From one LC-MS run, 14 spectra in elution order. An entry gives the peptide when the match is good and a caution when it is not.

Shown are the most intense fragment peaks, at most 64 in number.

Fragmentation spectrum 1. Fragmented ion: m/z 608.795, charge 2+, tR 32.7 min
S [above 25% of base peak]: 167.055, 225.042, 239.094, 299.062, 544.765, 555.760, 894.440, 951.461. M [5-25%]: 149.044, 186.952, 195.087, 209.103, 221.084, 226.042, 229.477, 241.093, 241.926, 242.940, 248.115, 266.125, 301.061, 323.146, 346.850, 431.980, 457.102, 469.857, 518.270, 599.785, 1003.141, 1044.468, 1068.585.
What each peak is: 518.270 (y5); 894.440 (y9); 951.461 (y10 +G); 544.765 (y11++ +H); 266.125 (b3 +AGH); 323.146 (b4 +G); 248.115 (b3-H2O); 599.785 (p-H2O++)
Proposed peptide: AGHGGGYVGTQGR
Chance of being right: 0.90
Calculated monoisotopic mass: 1215.5745 Da | Protein's organism: Bdellovibrio bacteriovorus | Precursor neutral mass: 1215.575 Da

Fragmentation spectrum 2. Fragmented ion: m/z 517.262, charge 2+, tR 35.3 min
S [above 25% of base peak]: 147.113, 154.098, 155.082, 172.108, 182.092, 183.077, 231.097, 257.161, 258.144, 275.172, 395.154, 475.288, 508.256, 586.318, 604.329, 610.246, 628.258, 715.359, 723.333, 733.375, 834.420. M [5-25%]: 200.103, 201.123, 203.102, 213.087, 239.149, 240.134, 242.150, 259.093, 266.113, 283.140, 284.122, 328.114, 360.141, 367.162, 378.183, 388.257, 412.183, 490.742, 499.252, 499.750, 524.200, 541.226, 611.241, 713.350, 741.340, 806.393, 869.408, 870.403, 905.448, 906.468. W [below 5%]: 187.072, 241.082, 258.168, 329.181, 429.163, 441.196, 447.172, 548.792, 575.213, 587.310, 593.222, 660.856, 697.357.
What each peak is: 147.113 (y1 +K); 275.172 (y2 +Q); 388.257 (y3 +I); 475.288 (y4 +S); 604.329 (y5 +E); 733.375 (y6 +E); 834.420 (y7 +T); 200.103 (b2 +QA); 257.161 (y2-H2O); 258.144 (y2-NH3); 586.318 (y5-H2O); 587.310 (y5-NH3); 715.359 (y6-H2O); 182.092 (b2-H2O); 183.077 (b2-NH3); 283.140 (b3-H2O); 284.122 (b3-NH3); 412.183 (b4-H2O); 541.226 (b5-H2O); 628.258 (b6-H2O); 741.340 (b7-H2O); 869.408 (b8-H2O); 172.108 (a2); 508.256 (p-H2O++); 201.123 (int. SI); 203.102 (int. TE-CO); 213.087 (int. TE-H2O); 231.097 (int. TE); 241.082 (int. EE-H2O); 242.150 (int. IQ); 259.093 (int. EE); 329.181 (int. SIQ); 360.141 (int. TEE); 447.172 (int. TEES)
Proposed peptide: QATEESIQK
Chance of being right: 0.99
Calculated monoisotopic mass: 1032.5088 Da | Protein's organism: Bdellovibrio bacteriovorus | Precursor neutral mass: 1032.509 Da

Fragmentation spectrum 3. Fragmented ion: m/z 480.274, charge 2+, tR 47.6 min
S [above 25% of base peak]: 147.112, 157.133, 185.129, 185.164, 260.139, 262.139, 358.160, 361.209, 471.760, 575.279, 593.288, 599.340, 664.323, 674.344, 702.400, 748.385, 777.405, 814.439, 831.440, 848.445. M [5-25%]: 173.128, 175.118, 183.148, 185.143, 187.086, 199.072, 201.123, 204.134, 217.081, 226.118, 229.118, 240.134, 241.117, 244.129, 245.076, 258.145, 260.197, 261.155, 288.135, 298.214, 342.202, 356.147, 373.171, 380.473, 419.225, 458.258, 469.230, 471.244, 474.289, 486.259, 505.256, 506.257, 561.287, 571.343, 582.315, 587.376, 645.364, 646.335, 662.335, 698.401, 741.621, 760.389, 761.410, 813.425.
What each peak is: 147.112 (y1 +K); 262.139 (y2 +D); 361.209 (y3 +V); 474.289 (y4 +L); 587.376 (y5 +L); 702.400 (y6 +D); 831.440 (y7 +E); 258.145 (b2 +KE); 373.171 (b3 +D); 486.259 (b4 +L); 599.340 (b5 +L); 698.401 (b6 +V); 813.425 (b7 +D); 244.129 (y2-H2O); 240.134 (b2-H2O); 241.117 (b2-NH3); 356.147 (b3-NH3); 469.230 (b4-NH3); 582.315 (b5-NH3); 458.258 (a4); 571.343 (a5); 471.760 (p-NH3++); 342.202 (int. DLL); 358.160 (int. EDL); 471.244 (int. EDLL)
Proposed peptide: KEDLLVDK
Chance of being right: 0.99
Calculated monoisotopic mass: 958.5335 Da | Protein's organism: Bdellovibrio bacteriovorus | Precursor neutral mass: 958.533 Da

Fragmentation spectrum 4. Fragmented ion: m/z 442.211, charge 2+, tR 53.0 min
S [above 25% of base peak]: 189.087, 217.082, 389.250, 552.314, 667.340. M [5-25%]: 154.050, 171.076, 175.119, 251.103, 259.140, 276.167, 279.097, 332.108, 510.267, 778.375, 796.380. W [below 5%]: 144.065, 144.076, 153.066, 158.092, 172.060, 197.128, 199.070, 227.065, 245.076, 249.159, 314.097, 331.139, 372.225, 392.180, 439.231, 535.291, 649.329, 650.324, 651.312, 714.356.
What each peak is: 175.119 (y1 +R); 276.167 (y2 +T); 389.250 (y3 +L); 552.314 (y4 +Y); 667.340 (y5 +D); 796.380 (y6 +E); 217.082 (b2 +SE); 332.108 (b3 +D); 158.092 (y1-NH3); 259.140 (y2-NH3); 372.225 (y3-NH3); 535.291 (y4-NH3); 649.329 (y5-H2O); 778.375 (y6-H2O); 199.070 (b2-H2O); 314.097 (b3-H2O); 189.087 (a2); 227.065 (int. ED-H2O); 245.076 (int. ED); 251.103 (int. DY-CO); 279.097 (int. DY); 392.180 (int. DYL)
Proposed peptide: SEDYLTR
Chance of being right: 0.99
Calculated monoisotopic mass: 882.4083 Da | Protein's organism: Bdellovibrio bacteriovorus | Precursor neutral mass: 882.407 Da

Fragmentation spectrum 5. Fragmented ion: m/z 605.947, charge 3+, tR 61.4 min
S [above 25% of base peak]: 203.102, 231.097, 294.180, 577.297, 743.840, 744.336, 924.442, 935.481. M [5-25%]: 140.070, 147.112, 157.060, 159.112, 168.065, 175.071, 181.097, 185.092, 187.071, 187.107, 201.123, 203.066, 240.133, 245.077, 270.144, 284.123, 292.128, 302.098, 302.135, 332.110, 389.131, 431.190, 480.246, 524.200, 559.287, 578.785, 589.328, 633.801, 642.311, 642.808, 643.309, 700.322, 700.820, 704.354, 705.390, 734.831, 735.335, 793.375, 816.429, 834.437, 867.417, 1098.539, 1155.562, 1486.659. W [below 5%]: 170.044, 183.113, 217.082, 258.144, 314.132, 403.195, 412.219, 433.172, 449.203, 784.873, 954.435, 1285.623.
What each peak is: 147.112 (y1 +K); 294.180 (y2 +F); 480.246 (y4 +GE); 577.297 (y5 +P); 705.390 (y6 +K); 834.437 (y7 +E); 935.481 (y8 +T); 1098.539 (y9 +Y); 1155.562 (y10 +G); 642.808 (y11++ +E); 700.322 (y12++ +D); 1486.659 (y13 +S); 743.840 (y13++); 793.375 (y14++ +V); 231.097 (b2 +TE); 559.287 (y5-H2O); 816.429 (y7-H2O); 633.801 (y11-H2O++); 734.831 (y13-H2O++); 203.102 (a2); 159.112 (int. VS-CO); 175.071 (int. SD-CO); 187.071 (int. EG); 187.107 (int. VS); 203.066 (int. SD); 217.082 (int. DE-CO); 240.133 (int. EK-H2O); 245.077 (int. DE); 258.144 (int. EK); 284.123 (int. PGE); 302.098 (int. DEG); 302.135 (int. VSD); 332.110 (int. SDE); 389.131 (int. SDEG); 412.219 (int. EKPG); 431.190 (int. PGEF); 643.309 (y11++ M+1); 700.820 (y12++ M+1); 735.335 (y13-H2O++ M+1); 744.336 (y13++ M+1)
Proposed peptide: TEVSDEGYTEKPGEFK
Chance of being right: 0.99
Calculated monoisotopic mass: 1814.8210 Da | Protein's organism: Bdellovibrio bacteriovorus | Precursor neutral mass: 1814.819 Da

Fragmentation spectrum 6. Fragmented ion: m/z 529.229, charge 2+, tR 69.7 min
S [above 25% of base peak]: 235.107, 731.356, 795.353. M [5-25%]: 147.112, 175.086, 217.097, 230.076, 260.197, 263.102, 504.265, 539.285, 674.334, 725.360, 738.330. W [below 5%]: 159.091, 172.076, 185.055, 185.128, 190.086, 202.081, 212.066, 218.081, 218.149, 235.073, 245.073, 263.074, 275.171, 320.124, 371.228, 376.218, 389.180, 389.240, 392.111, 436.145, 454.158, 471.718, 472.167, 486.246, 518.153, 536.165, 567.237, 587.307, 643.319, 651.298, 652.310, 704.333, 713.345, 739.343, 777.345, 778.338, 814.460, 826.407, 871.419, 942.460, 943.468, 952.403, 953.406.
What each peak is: 147.112 (y1 +K); 260.197 (y2 +L); 389.240 (y3 +E); 504.265 (y4 +D); 651.298 (y5 +M[+15.9949]); 738.330 (y6 +S); 795.353 (y7 +G); 471.718 (y8++ +F); 263.102 (b2 +DF); 320.124 (b3 +G); 371.228 (y3-H2O); 674.334 (y6-CH4SO); 731.356 (y7-CH4SO); 777.345 (y7-H2O); 778.338 (y7-NH3); 389.180 (y7-H2O++); 235.107 (a2); 235.073 (int. SM[+15.9949]); 392.111 (int. M[+15.9949]DE)
Proposed peptide: DFGSM[+15.9949]DELK
Chance of being right: 0.99
Calculated monoisotopic mass: 1056.4434 Da | Precursor neutral mass: 1056.443 Da
Probably mixed in: DNTWYTGAK/2 at m/z 528.24, with 218.149 (y2); 230.076 (b2); 275.171 (y3); 376.218 (y4); 539.285 (y5); 725.360 (y6); 826.407 (y7)

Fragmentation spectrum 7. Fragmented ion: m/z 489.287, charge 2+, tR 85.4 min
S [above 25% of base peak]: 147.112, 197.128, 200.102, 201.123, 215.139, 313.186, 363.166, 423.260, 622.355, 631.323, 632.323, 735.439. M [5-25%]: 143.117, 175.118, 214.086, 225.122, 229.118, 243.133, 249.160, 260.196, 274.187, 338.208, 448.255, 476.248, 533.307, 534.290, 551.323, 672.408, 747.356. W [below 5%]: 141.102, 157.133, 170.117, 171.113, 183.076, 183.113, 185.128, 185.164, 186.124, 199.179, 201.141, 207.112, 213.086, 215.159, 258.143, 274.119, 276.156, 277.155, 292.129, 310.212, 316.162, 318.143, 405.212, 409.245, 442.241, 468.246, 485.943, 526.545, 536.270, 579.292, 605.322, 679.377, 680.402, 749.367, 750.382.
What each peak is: 147.112 (y1 +K); 260.196 (y2 +I); 423.260 (y3 +Y); 551.323 (y4 +Q); 622.355 (y5 +A); 735.439 (y6 +I); 243.133 (b2 +EI); 533.307 (y4-H2O); 534.290 (y4-NH3); 605.322 (y5-NH3); 225.122 (b2-H2O); 338.208 (b3-H2O); 409.245 (b4-H2O); 215.139 (a2); 157.133 (int. IA-CO); 185.128 (int. IA); 200.102 (int. AQ); 249.160 (int. YI-CO); 277.155 (int. YI); 292.129 (int. QY); 313.186 (int. IAQ); 363.166 (int. AQY); 405.212 (int. QYI); 476.248 (int. IAQY)
Proposed peptide: EIIAQYIK
Chance of being right: 0.99
Calculated monoisotopic mass: 976.5593 Da | Protein's organism: Bdellovibrio bacteriovorus | Precursor neutral mass: 976.559 Da

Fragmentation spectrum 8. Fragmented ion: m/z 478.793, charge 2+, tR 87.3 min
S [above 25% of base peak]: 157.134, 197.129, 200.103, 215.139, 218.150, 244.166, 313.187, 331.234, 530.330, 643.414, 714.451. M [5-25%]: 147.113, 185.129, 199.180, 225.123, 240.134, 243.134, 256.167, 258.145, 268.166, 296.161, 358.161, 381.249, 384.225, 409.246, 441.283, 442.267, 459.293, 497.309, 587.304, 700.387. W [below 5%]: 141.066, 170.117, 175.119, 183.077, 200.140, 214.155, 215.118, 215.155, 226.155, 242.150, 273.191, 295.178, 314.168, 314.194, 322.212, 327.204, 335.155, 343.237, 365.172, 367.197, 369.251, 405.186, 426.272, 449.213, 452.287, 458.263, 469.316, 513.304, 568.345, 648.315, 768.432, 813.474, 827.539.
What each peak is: 147.113 (y1 +K); 218.150 (y2 +A); 331.234 (y3 +I); 459.293 (y4 +Q); 530.330 (y5 +A); 643.414 (y6 +L); 322.212 (y6++); 714.451 (y7 +A); 827.539 (y8 +L); 243.134 (b2 +EL); 314.168 (b3 +A); 200.140 (y2-H2O); 441.283 (y4-H2O); 442.267 (y4-NH3); 513.304 (y5-NH3); 225.123 (b2-H2O); 296.161 (b3-H2O); 409.246 (b4-H2O); 215.139 (a2); 157.134 (int. LA-CO); 185.129 (int. LA); 200.103 (int. AQ); 214.155 (int. QI-CO); 242.150 (int. QI); 256.167 (int. ALA); 313.187 (int. LAQ); 369.251 (int. LALA); 384.225 (int. ALAQ); 426.272 (int. LAQI)
Proposed peptide: ELALAQIAK
Chance of being right: 0.99
Calculated monoisotopic mass: 955.5702 Da | Protein's organism: Bdellovibrio bacteriovorus | Precursor neutral mass: 955.571 Da

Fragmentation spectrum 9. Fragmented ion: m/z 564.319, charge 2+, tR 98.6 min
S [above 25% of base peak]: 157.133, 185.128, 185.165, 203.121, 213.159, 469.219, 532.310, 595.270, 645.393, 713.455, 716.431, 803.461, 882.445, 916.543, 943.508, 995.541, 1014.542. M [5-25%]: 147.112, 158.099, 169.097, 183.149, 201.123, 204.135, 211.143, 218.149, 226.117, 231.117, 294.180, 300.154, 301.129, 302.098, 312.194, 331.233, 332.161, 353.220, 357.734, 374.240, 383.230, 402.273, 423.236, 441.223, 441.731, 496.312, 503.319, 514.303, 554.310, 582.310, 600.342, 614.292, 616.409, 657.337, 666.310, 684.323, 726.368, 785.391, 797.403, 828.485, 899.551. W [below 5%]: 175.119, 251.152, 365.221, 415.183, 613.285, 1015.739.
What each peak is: 147.112 (y1 +K); 218.149 (y2 +A); 331.233 (y3 +I); 402.273 (y4 +A); 503.319 (y5 +T); 616.409 (y6 +L); 713.455 (y7 +P); 828.485 (y8 +D); 943.508 (y9 +D); 1014.542 (y10 +A); 185.128 (b2 +IA); 300.154 (b3 +D); 415.183 (b4 +D); 726.368 (b7 +PLT); 797.403 (b8 +A); 201.123 (y2-NH3); 157.133 (a2); 294.180 (int. PLT-H2O); 302.098 (int. ADD); 312.194 (int. PLT); 383.230 (int. PLTA); 496.312 (int. PLTAI)
Proposed peptide: IADDPLTAIAK
Chance of being right: 0.99
Calculated monoisotopic mass: 1126.6234 Da | Protein's organism: Bdellovibrio bacteriovorus | Precursor neutral mass: 1126.623 Da
Probably mixed in: VIISALGTGIGK/2 at m/z 564.85, with 204.135 (y2); 213.159 (b2); 374.240 (y4); 532.310 (y6); 645.393 (y7); 716.431 (y8); 803.461 (y9); 916.543 (y10)

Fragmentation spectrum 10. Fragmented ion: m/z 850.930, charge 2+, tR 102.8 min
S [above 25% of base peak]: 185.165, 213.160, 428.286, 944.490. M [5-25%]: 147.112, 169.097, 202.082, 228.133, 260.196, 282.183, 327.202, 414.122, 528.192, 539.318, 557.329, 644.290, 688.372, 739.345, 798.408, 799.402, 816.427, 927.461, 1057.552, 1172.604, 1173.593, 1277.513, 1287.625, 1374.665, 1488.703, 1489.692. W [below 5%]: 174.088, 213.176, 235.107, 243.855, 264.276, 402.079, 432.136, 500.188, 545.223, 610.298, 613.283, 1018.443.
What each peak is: 147.112 (y1 +K); 260.196 (y2 +L); 428.286 (y4 +PA); 557.329 (y5 +E); 688.372 (y6 +M); 816.427 (y7 +Q); 944.490 (y8 +Q); 1172.604 (y10 +DI); 1287.625 (y11 +D); 1374.665 (y12 +S); 1488.703 (y13 +N); 213.160 (b2 +VL); 327.202 (b3 +N); 644.290 (b6 +SDD); 539.318 (y5-H2O); 798.408 (y7-H2O); 799.402 (y7-NH3); 927.461 (y8-NH3); 185.165 (a2); 169.097 (int. PA); 174.088 (int. NS-CO); 202.082 (int. NS); 228.133 (int. LN); 282.183 (int. PAL); 432.136 (int. NSDD)
Proposed peptide: VLNSDDIQQMEPALK
Chance of being right: 0.99
Calculated monoisotopic mass: 1699.8451 Da | Protein's organism: Bdellovibrio bacteriovorus | Precursor neutral mass: 1699.845 Da

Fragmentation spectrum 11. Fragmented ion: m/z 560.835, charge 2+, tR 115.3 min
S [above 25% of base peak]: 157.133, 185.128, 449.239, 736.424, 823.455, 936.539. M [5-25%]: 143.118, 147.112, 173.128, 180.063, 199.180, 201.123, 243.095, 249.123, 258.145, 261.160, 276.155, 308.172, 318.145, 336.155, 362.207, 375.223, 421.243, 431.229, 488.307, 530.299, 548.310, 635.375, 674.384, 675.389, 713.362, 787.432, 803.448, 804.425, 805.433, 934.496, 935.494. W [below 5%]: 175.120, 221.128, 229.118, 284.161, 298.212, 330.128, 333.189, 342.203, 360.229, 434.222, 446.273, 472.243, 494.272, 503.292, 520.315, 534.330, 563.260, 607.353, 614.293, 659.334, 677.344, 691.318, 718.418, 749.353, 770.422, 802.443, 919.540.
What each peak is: 147.112 (y1 +K); 276.155 (y2 +E); 375.223 (y3 +V); 488.307 (y4 +I); 635.375 (y5 +F); 736.424 (y6 +T); 823.455 (y7 +S); 936.539 (y8 +I); 185.128 (b2 +AL); 298.212 (b3 +I); 258.145 (y2-H2O); 718.418 (y6-H2O); 157.133 (a2); 221.128 (int. TF-CO); 229.118 (int. VE); 249.123 (int. TF); 261.160 (int. FI); 318.145 (int. STF-H2O); 336.155 (int. STF); 342.203 (int. IVE); 360.229 (int. FIV); 362.207 (int. TFI); 449.239 (int. ISTF)
Proposed peptide: ALISTFIVEK
Chance of being right: 0.50
Other contenders: ALISTFLVEK, probability 0.50
Mass alone cannot separate the I and L versions.
Precursor neutral mass: 1119.655 Da
Probably mixed in: TVFHEVPVYLTFAR/3 at m/z 560.30, with 175.120 (y1); 201.123 (b2); 494.272 (y4); 607.353 (y5); 614.293 (b5); 713.362 (b6); 770.422 (y6)

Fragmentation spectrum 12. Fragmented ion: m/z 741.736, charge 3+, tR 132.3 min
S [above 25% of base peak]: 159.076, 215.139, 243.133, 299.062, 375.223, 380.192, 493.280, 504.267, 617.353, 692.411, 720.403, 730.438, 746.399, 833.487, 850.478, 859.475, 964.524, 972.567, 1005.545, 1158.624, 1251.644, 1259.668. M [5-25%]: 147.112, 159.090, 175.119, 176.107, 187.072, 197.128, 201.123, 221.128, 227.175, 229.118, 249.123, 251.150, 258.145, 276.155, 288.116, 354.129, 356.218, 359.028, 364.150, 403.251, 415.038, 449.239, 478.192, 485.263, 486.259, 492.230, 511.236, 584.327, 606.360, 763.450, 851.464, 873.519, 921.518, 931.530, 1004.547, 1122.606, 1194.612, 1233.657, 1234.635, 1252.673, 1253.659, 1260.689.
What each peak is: 147.112 (y1 +K); 276.155 (y2 +E); 375.223 (y3 +V); 504.267 (y4 +E); 617.353 (y5 +L); 730.438 (y6 +I); 859.475 (y7 +E); 972.567 (y8 +I); 1158.624 (y10 +GE); 1259.668 (y11 +T); 243.133 (b2 +LE); 380.192 (b3 +H); 493.280 (b4 +L); 606.360 (b5 +L); 720.403 (b6 +N); 833.487 (b7 +L); 964.524 (b8 +M); 1122.606 (b10 +TG); 1251.644 (b11 +E); 258.145 (y2-H2O); 486.259 (y4-H2O); 851.464 (b15-H2O++); 215.139 (a2); 692.411 (a6); 159.076 (int. TG); 187.072 (int. GE); 201.123 (int. EV-CO); 227.175 (int. LL); 229.118 (int. EV); 251.150 (int. HL); 356.218 (int. IEI); 485.263 (int. EIEI)
Proposed peptide: LEHLLNLMTGEIEILEVEK
Chance of being right: 0.99
Calculated monoisotopic mass: 2222.1868 Da | Protein's organism: Bdellovibrio bacteriovorus | Precursor neutral mass: 2222.186 Da

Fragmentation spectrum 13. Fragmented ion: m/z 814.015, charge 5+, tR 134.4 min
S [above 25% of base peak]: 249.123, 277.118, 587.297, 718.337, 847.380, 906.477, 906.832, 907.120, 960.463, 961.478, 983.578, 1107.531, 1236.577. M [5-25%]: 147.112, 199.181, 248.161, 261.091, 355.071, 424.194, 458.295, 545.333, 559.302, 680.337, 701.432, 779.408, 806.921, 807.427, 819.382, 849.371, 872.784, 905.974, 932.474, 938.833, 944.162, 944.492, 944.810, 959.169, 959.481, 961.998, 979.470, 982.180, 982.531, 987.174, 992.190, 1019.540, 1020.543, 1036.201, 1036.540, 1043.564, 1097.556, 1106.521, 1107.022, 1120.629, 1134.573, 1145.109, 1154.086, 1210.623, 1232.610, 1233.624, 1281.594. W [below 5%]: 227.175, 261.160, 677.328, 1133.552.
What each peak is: 147.112 (y1 +K); 248.161 (y2 +T); 458.295 (y4 +PL); 545.333 (y5 +S); 983.578 (y9); 1120.629 (y10 +H); 806.921 (y14++); 905.974 (y16++ +PT); 1019.540 (y18++ +VQ); 872.784 (y23+++); 906.477 (y24+++ +T); 944.162 (y25+++ +L); 987.174 (y26+++ +E); 1036.201 (y27+++ +F); 587.297 (b5); 718.337 (b6 +M); 847.380 (b7 +E); 424.194 (b7++); 960.463 (b8 +L); 1107.531 (b9 +F); 1236.577 (b10 +E); 961.478 (y17-NH3++); 559.302 (a5); 819.382 (a7); 932.474 (a8); 249.123 (int. TF); 261.091 (int. EM); 261.160 (int. LF); 277.118 (int. FE); 807.427 (y14++ M+1); 944.492 (y25+++ M+1); 1036.540 (y27+++ M+1)
Proposed peptide: RGEMIMELFELTAEQHLVQPTFVMDHPVEISPLTK
Chance of being right: 0.99
Calculated monoisotopic mass: 4065.0414 Da | Protein's organism: Bdellovibrio bacteriovorus | Precursor neutral mass: 4065.039 Da

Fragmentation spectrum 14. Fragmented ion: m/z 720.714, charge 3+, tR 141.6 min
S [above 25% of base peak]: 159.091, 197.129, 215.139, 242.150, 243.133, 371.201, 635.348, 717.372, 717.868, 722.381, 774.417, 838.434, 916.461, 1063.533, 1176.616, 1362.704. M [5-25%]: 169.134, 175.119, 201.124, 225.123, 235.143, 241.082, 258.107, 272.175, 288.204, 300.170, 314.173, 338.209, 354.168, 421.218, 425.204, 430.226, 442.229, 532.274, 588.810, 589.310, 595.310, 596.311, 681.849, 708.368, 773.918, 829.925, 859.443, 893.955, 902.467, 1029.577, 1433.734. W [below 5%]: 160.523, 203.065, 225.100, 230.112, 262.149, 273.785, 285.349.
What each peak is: 175.119 (y1 +R); 262.149 (y2 +S); 635.348 (y5 +PYL); 722.381 (y6 +S); 859.443 (y7 +H); 430.226 (y7++); 916.461 (y8 +G); 1063.533 (y9 +F); 532.274 (y9++); 1176.616 (y10 +L); 588.810 (y10++); 1362.704 (y11 +W); 681.849 (y11++); 1433.734 (y12 +A); 717.372 (y12++); 773.918 (y13++ +L); 838.434 (y14++ +E); 902.467 (y15++ +Q); 243.133 (b2 +EL); 421.218 (y7-H2O++); 708.368 (y12-H2O++); 829.925 (y14-NH3++); 893.955 (y15-NH3++); 225.123 (b2-H2O); 338.209 (b3-H2O); 595.310 (b5-H2O); 215.139 (a2); 201.124 (int. LS); 225.100 (int. HS); 230.112 (int. QE-CO); 242.150 (int. LQ); 258.107 (int. QE); 272.175 (int. WL-CO); 300.170 (int. WL); 314.173 (int. ELA); 442.229 (int. QELA); 159.091 (Imm-W); 589.310 (y10++ M+1); 596.311 (b5-H2O M+1); 717.868 (y12++ M+1); 774.417 (y13++ M+1)
Proposed peptide: ELLQELAWLFGHSPYLSR isolated at M+1
Chance of being right: 0.90
Calculated monoisotopic mass: 2158.1211 Da | Precursor neutral mass: 2159.120 Da (M+1 peak)

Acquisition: The sample: organism: Bdellovibrio bacteriovorus; material: cells; extract: whole cell extract; method: Q Exactive, HCD, 120 min gradient. Digest: trypsin. The method of fragmentation was HCD.